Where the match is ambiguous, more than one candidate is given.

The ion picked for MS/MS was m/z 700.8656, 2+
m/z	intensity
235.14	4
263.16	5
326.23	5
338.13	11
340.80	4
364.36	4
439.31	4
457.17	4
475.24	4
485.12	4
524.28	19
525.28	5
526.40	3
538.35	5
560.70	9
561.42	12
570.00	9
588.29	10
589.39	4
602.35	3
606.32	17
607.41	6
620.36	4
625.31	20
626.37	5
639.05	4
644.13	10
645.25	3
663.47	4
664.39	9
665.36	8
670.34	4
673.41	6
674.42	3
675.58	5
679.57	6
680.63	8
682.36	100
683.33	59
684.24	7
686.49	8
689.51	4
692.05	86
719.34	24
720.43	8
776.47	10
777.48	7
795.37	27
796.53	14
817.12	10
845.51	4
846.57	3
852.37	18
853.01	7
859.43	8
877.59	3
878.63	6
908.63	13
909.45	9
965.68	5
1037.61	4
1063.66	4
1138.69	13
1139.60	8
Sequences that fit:
* VYTELLGTWYR | 99%
Monoisotopic mass: 1399.7136 Da | Explained intensity: 71% | Bonds covered: 8 of 10 | Protein: L-threonine 3-dehydrogenase, mitochondrial (Tb06.5F5.290, Q583Q5) | Measured neutral mass: 1399.717 Da | Residues the ladder does not order: V1-Y2, Y10-R11
Peak labels:
235.14	4	a_2
263.16	5	b_2
326.23	5	?
338.13	11	y_2
340.80	4	?
364.36	4	?
439.31	4	?
457.17	4	?
475.24	4	b_4-18
485.12	4	?
524.28	19	y_3
525.28	5	y_3 isotope
526.40	3	?
538.35	5	?
560.70	9	?
561.42	12	?
570.00	9	y_9^2+
588.29	10	b_5-18
589.39	4	b_5-18 isotope
602.35	3	?
606.32	17	b_5
607.41	6	?
620.36	4	?
625.31	20	y_4
626.37	5	y_4 isotope
639.05	4	?
644.13	10	?
645.25	3	?
663.47	4	?
664.39	9	y_5-18
665.36	8	?
670.34	4	?
673.41	6	?
674.42	3	?
675.58	5	?
679.57	6	?
680.63	8	?
682.36	100	y_5
683.33	59	y_5 isotope
684.24	7	?
686.49	8	?
689.51	4	?
692.05	86	parent-18^2+
719.34	24	b_6
720.43	8	b_6 isotope
776.47	10	b_7
777.48	7	?
795.37	27	y_6
796.53	14	y_6 isotope
817.12	10	?
845.51	4	?
846.57	3	?
852.37	18	?
853.01	7	?
859.43	8	b_8-18
877.59	3	b_8
878.63	6	?
908.63	13	y_7
909.45	9	y_7 isotope
965.68	5	?
1037.61	4	y_8
1063.66	4	b_9
1138.69	13	y_9
1139.60	8	y_9 isotope

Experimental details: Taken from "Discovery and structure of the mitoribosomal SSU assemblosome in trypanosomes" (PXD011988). organism=Trypanosoma brucei brucei TREU927. Conditions of this sample: strain: TREU927; material: affinity-purified mitoribosomal small subunit assembly intermediate. Proteins were subjected to digestion with trypsin. Acquisition was done on LTQ Orbitrap Elite. The fragment scans are low resolution (about ±0.5 m/z).